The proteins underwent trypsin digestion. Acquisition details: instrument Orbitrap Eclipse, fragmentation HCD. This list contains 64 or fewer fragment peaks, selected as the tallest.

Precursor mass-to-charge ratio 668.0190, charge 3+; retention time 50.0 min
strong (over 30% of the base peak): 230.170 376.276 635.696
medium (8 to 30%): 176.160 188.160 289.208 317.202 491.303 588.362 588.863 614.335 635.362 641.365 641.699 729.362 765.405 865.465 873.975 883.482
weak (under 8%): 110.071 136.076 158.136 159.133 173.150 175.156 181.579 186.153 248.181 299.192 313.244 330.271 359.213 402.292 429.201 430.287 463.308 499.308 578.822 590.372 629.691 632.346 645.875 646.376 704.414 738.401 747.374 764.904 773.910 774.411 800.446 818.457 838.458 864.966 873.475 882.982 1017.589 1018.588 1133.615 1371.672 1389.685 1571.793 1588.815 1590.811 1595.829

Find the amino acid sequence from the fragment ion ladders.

The precursor ion (m/z 668.0190, charge 3+) has a neutral mass of 2001.035 Da.

Stepping through the y ions from the C-terminus, beginning from water plus a proton (19.018):
y1 376.276: +357.258 = K(+229.16)
y2 491.303: +115.027 = D
y3 590.372: +99.069 = V
y4 704.414: +114.042 = N
y5 818.457: +114.043 = N
The whole peptide (MH+) lies 1183.59 above the last y ion, matching a stretch of undetermined residues

Start at 1.007 (a proton) and follow the b series from the N-terminus:
b1 317.202: +316.195 = S with the terminal +229.16
b2 430.287: +113.085 = L/I

Across the two ladders, b 430.287 to the complement of y 818.457: 754.31 = a stretch of undetermined residues

So far the sequence reads [TMT6plex]-SL[754.31]NNVDK[TMT6plex], with masses in place of the unread parts. Read L as L or I.

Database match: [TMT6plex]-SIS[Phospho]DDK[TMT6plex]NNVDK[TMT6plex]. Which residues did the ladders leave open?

S[Phospho]DDK[TMT6plex] accounts for the 754.31 gap (calc. 754.310).
Calculated mass 2001.039 Da; observed 2001.035 Da.

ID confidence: very strong
Peak annotations: y1 (376.276); y2 (491.303); y3 (590.372); y4 (704.414); y5 (818.457); y6 2+ (588.362); y7 2+ (645.875); b1 (317.202); b2 (430.287); y5-H2O (800.446); b3-H3PO4 (499.308); b4-H3PO4 (614.335); b5-H3PO4 (729.362); b9-H2O 2+ (747.374); b10-H3PO4 2+ (764.904); a1 (289.208); a2 (402.292); prec-H3PO4 3+ (635.362); whole tag (230.170); y6 2+ 13C (588.863); prec-H3PO4 3+ 13C (635.696); y7 2+ 13C (646.376)